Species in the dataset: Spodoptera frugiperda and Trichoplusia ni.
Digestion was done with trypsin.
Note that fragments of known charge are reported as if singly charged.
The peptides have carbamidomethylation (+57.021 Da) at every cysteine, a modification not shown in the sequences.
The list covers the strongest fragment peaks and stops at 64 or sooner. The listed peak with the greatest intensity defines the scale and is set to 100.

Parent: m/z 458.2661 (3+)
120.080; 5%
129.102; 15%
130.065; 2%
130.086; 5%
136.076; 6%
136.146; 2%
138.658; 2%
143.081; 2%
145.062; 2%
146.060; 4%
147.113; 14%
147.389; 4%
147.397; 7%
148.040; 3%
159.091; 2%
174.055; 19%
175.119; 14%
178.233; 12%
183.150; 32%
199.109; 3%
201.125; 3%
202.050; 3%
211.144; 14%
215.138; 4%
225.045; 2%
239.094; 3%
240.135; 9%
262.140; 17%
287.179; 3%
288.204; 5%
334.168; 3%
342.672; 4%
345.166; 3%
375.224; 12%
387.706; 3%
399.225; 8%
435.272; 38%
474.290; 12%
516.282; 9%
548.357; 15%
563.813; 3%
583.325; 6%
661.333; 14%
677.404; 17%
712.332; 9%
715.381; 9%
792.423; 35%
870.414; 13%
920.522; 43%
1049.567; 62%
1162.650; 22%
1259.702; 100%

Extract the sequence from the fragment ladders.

With m/z 458.2661 and charge 3+, the precursor has a neutral mass of 1371.776 Da.

For the y series, read from the C-terminus and start from water plus a proton (19.018):
y1 175.119: +156.101 = R
y2 288.204: +113.085 = L/I
y3 435.272: +147.068 = F
y4 548.357: +113.085 = L/I
y5 677.404: +129.047 = E
y6 792.423: +115.019 = D
y7 920.522: +128.099 = K
y8 1049.567: +129.045 = E
y9 1162.650: +113.083 = L/I
y10 1259.702: +97.052 = P
Between the last y ion and the whole peptide (MH+): 113.08 = L/I

Record: peptide IPIEKDEIFLR, matched; mass 1371.776 Da, calculated. These steps cannot tell L from I.

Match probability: 99%
Fragment assignments:
y10	1259.70
y8	1049.57
y7	920.52
y3	435.27
y6	792.42
a2	183.15
y9	1162.65
y5	677.40
y4	548.36
b2	211.14
y1	175.12
y8-H2O 2+	516.28
Imm-F	120.08
y2	288.20